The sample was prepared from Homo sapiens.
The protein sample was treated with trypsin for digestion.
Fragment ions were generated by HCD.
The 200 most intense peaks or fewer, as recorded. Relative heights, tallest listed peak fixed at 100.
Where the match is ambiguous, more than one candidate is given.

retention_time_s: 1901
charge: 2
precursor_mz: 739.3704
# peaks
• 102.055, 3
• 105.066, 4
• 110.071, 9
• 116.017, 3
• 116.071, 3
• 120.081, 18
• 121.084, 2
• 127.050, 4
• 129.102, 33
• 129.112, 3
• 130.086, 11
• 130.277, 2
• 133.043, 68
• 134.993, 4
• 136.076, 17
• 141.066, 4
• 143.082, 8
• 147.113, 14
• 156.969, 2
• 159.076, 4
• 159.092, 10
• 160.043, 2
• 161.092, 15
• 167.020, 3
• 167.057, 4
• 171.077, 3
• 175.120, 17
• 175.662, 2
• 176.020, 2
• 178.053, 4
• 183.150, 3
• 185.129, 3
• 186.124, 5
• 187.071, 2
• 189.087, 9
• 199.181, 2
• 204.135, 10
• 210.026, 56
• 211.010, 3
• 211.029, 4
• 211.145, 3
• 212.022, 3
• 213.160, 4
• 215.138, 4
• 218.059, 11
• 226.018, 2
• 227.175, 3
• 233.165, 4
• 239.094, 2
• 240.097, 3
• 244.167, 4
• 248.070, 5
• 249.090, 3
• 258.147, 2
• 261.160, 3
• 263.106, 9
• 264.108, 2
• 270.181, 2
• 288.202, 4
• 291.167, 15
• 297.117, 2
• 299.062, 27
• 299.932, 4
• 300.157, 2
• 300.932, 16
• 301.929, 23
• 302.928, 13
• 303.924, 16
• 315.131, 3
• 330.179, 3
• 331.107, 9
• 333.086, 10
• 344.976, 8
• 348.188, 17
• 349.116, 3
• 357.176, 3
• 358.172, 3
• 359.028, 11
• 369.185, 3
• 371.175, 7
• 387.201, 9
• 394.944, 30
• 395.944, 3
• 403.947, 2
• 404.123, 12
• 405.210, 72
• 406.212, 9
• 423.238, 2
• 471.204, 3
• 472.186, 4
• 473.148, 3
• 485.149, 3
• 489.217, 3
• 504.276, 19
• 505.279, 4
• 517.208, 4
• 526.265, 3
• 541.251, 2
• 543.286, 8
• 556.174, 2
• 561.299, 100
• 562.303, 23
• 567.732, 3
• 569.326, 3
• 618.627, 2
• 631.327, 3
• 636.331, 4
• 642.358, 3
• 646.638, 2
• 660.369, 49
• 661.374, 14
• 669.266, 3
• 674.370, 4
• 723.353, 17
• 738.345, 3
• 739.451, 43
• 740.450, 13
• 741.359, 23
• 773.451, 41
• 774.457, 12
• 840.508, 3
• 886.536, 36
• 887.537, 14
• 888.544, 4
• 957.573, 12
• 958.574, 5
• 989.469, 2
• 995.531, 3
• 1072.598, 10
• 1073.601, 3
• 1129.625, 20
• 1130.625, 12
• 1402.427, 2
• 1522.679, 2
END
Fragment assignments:
129.102	y1-H2O
130.086	y1-NH3
133.043	imm C(cam)
147.113	y1
159.076	N[Deamidated]A-CO internal
161.092	a2
171.077	b2-H2O
185.129	AL internal
186.124	y2-H2O
187.071	N[Deamidated]A internal
189.087	b2
199.181	LL-CO internal
204.135	y2
213.160	LV internal
218.059	C[Carbamidomethyl]G internal
227.175	LL internal
248.070	SC[Carbamidomethyl] internal
270.181	LVG internal
291.167	y3
300.157	N[Deamidated]AL internal
330.179	y4-H2O
331.107	b3-H2O
333.086	C[Carbamidomethyl]GN[Deamidated] internal
348.188	y4
349.116	b3
357.176	GN[Deamidated]AL internal
387.201	y5-H2O
404.123	C[Carbamidomethyl]GN[Deamidated]A internal
405.210	y5
406.212	y5 13C
504.276	y6
505.279	y6 13C
543.286	y7-H2O
561.299	y7
562.303	y7 13C
642.358	y8-H2O
660.369	y8
661.374	y8 13C
773.451	y9
774.457	y9 13C
886.536	y10
887.537	y10 13C
888.544	y10 13C2
957.573	y11
958.574	y11 13C
1072.598	y12
1073.601	y12 13C
1129.625	y13
1130.625	y13 13C
Proposed sequence: TSC[Carbamidomethyl]GN[Deamidated]ALLVGVGGSGK 0.99
Elemental formula: C60H104N18O23S; Monoisotopic mass: 1476.7242 Da; Intensity explained: 57%; From protein: Dynein axonemal heavy chain 8 (DNAH8, Q96JB1); Neutral mass: 1476.726 Da